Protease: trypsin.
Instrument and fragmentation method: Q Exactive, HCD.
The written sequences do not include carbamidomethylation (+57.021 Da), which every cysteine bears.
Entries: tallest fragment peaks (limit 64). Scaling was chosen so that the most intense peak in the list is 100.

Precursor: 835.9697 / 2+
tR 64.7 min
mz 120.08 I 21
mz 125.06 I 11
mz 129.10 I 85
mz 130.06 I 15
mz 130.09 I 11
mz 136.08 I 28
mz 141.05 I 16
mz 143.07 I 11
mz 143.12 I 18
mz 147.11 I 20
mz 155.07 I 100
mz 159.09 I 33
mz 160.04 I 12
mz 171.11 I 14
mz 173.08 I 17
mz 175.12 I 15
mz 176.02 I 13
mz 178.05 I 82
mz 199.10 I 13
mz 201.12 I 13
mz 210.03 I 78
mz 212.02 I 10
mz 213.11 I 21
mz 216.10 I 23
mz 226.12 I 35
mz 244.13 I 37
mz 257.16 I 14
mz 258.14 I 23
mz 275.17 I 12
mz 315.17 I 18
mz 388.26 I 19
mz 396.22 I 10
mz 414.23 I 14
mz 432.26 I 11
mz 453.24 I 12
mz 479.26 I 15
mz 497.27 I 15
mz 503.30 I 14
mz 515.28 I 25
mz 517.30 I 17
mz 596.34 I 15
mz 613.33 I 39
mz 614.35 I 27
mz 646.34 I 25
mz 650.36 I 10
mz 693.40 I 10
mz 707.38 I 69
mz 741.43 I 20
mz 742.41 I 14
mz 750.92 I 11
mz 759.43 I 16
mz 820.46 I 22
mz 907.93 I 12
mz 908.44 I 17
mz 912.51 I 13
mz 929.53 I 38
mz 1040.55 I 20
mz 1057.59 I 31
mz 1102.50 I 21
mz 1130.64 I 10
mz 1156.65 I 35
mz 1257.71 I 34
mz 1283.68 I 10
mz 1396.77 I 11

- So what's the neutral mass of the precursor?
  1669.925 Da, where the mass equals 2 times (m/z − 1.00728).

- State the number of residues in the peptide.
  15 residues.

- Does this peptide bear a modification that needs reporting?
  Modifications to report: none.

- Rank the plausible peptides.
  GIDKTVQGLIEELQK - confident

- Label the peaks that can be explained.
  y1-H2O+	129.10
y1-NH3+	130.09
a2+	143.12
y1+	147.11
b2+	171.11
y2-H2O+	257.16
a3+	258.14
y2+	275.17
y3+	388.26
b4-H2O+	396.22
b4+	414.23
b5-H2O+	497.27
b5+	515.28
y4+	517.30
b6-H2O+	596.34
b6+	614.35
y5+	646.34
y12++	693.40
b7+	742.41
y13++	750.92
y6+	759.43
y8+	929.53
y9+	1057.59
y10+	1156.65
y11+	1257.71
b12+	1283.68
b13+	1396.77

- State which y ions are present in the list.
  y1, y2, y3, y4, y5, y6, y8, y9, y10, y11, y12 and y13.

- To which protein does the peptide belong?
  Chaperonin 60 subunit alpha 1, chloroplastic (CPN60A1, P21238), residues 163 to 177; number of other genes with the same peptide: 1.

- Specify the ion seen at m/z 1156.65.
  Assignment for m/z 1156.65: y10+, i.e. the last 10 residues (VQGLIEELQK), charge 1+.